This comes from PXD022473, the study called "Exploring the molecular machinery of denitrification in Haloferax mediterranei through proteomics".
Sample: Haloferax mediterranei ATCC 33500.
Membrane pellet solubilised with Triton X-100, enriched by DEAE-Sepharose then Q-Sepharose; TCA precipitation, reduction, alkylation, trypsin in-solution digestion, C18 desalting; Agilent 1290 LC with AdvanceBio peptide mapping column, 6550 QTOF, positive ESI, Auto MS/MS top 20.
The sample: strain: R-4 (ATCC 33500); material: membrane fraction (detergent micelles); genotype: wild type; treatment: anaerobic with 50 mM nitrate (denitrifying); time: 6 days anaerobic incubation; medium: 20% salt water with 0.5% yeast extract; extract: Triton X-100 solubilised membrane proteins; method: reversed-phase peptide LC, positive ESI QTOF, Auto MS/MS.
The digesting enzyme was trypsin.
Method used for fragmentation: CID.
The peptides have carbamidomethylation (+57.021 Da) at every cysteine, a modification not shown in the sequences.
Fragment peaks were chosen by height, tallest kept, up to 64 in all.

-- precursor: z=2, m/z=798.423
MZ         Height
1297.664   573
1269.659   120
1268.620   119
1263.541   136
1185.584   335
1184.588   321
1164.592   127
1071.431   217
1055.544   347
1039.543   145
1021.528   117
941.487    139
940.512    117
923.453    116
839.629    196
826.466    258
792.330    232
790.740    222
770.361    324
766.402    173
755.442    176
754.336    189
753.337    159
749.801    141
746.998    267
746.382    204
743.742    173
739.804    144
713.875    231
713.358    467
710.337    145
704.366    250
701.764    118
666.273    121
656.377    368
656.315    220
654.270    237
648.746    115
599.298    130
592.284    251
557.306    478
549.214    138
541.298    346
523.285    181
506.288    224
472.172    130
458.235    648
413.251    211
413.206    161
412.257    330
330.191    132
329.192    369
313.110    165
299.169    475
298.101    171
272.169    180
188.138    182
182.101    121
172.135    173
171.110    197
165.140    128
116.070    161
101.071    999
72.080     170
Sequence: GLQLEDNAVVVEGPR (very high)
Calculated monoisotopic mass: 1594.8315 Da | Matched intensity: 58% | Backbone bonds with an ion: 12 of 14 | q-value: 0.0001
Fragment matches: imm V at 72.080, imm Q at 101.071, b2 at 171.110, y2 at 272.169, b3 at 299.169, y3 at 329.192, b4 at 412.257, y4 at 458.235, b5-H2O at 523.285, b5 at 541.298, y5 at 557.306, b6 at 656.315, y6 at 656.377, y13-H2O^2+ at 704.366, y13^2+ at 713.358, b7-NH3 at 753.337, y7 at 755.442, b7 at 770.361, y8 at 826.466, b9-NH3 at 923.453, y9 at 940.512, b10-H2O at 1021.528, b10 at 1039.543, y10 at 1055.544, y11 at 1184.588, y11 isotope at 1185.584, y12 at 1297.664